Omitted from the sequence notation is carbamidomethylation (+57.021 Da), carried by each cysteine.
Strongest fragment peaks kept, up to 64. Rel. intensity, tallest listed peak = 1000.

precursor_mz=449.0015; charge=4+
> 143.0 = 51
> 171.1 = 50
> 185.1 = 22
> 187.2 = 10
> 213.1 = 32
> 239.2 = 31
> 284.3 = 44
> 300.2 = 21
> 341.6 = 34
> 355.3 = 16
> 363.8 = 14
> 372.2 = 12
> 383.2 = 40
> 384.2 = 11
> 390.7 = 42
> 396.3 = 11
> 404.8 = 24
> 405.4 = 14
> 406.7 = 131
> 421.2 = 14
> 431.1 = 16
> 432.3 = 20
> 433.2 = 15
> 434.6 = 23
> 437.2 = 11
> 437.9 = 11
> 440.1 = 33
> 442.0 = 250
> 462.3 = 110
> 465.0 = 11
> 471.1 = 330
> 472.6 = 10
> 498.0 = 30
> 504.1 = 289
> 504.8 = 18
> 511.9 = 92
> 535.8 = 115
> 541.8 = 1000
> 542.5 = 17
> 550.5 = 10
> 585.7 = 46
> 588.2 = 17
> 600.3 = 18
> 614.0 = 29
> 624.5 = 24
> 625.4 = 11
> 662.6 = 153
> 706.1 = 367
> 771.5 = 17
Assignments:
mz,ion
143.0,a2
171.1,b2
284.3,b3
383.2,b4
384.2,b4 13C
390.7,y9³⁺
404.8,y6²⁺
442.0,y11³⁺
462.3,y7²⁺
471.1,y12³⁺
504.1,y13³⁺
511.9,y8²⁺
535.8,y14-H2O³⁺
541.8,y14³⁺
585.7,y9²⁺
614.0,y10²⁺
624.5,b7
625.4,b7 13C
662.6,y11²⁺
706.1,y12²⁺
Peptide: GLLVSPGFVDLHVHFR
Assignment confidence: confident, 99%
Theoretical neutral mass: 1791.9784 Da
Error: -0.9 ppm
Explained intensity: 83%
Cleavages seen: 9 of 15
Protein: Dihydroorotase (pyrC, P25995)
Organism: Bacillus subtilis
Stretches of unproven order: G1-L2, L11-R16

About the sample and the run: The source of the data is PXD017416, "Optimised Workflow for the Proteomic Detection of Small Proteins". The sample originates from Bacillus subtilis subsp. subtilis str. 168. Experimental condition: strain: 168 trp+; material: cells; extract: trypsin digest; method: LTQ Orbitrap Elite, CID. The peptides result from digestion with trypsin. Fragmentation type: CID. The fragment scans are low resolution (about ±0.5 m/z).